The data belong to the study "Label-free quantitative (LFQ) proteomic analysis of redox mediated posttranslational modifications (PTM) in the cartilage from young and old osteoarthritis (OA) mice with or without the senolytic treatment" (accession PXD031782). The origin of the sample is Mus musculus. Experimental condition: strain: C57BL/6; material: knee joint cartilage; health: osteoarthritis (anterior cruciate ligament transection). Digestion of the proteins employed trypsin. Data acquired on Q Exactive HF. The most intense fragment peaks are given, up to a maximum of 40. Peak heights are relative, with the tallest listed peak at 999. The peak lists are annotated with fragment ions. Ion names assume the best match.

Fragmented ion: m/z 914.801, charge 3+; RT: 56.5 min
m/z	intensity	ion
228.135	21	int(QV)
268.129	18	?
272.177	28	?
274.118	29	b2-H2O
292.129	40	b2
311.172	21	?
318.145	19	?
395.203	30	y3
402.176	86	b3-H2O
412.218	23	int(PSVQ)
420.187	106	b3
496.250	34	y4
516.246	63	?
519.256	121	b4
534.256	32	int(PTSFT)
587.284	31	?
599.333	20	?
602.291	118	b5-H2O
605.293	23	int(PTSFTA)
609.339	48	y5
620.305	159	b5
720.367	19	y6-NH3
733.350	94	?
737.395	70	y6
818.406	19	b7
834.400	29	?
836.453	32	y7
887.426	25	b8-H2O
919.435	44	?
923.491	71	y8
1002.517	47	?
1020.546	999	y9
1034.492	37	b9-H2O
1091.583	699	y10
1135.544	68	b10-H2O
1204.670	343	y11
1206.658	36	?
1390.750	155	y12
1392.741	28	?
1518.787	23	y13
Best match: [Carbamidomethyl]-FSQVTPTSFTAQWIAPSVQLTGYR
Reliability: likely, 75%